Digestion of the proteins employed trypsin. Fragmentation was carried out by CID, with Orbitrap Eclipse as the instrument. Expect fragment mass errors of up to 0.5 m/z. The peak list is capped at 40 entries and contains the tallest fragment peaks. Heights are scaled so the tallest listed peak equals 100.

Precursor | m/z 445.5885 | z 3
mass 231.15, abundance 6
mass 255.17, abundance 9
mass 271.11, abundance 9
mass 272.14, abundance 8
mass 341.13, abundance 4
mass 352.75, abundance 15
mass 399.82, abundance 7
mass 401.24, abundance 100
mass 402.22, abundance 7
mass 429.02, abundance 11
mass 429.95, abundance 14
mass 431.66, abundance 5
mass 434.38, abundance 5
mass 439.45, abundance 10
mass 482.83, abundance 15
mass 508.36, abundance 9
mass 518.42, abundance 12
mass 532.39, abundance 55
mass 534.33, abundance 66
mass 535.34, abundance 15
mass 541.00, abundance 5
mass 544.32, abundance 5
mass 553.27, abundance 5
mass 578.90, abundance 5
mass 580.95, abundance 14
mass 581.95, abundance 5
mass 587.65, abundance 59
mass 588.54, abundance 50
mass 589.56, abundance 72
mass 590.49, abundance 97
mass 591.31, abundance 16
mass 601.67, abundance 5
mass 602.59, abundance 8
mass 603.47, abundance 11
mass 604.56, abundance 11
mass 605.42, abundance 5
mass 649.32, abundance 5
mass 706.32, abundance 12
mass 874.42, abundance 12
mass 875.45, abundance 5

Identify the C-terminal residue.
Arginine (R).

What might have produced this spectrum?
[+304.2071]-RPAGDYVPR
Confidence in the match: secure, 99%

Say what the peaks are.
b1++ 231.15
y2-NH3 255.17
b5++ 401.24
b6++ 482.83
b7++ 532.39
y4 534.33
y4 isotope 535.34
b8++ 580.95
y5 649.32
y6 706.32
y8 874.42
y8 isotope 875.45

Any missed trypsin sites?
Count: 0.

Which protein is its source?
Transcription elongation factor A protein-like 6 (TCEAL6, Q6IPX3), residues 100 to 108.

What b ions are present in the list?
b1, b5, b6, b7 and b8.